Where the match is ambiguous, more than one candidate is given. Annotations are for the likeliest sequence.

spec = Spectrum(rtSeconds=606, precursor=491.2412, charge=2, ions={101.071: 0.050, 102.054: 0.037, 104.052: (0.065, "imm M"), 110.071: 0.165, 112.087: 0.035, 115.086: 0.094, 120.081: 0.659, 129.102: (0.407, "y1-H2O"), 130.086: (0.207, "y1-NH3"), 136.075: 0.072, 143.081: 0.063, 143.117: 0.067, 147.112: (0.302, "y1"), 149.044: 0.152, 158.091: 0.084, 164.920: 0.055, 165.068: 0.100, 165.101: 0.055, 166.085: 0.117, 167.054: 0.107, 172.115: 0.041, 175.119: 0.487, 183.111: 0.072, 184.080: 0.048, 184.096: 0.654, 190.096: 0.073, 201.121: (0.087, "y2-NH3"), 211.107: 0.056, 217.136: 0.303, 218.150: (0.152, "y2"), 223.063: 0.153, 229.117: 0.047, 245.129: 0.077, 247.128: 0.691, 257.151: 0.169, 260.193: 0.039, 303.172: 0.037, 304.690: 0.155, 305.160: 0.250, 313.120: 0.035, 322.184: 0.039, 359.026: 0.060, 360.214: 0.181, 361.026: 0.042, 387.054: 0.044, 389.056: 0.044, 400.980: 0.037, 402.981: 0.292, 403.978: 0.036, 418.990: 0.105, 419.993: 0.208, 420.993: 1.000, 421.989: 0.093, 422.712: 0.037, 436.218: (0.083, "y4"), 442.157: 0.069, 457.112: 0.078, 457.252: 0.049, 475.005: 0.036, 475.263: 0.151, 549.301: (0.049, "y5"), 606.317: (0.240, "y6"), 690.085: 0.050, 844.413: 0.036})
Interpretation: M[+15.9949]K[+100.0160]GLSMAK - uncertain
Measured neutral mass: 980.468 Da

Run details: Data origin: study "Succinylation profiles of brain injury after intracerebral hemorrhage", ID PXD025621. Sample organism: Mus musculus. The protein sample was treated with trypsin for digestion. Spectra from Q Exactive HF, fragmentation method HCD.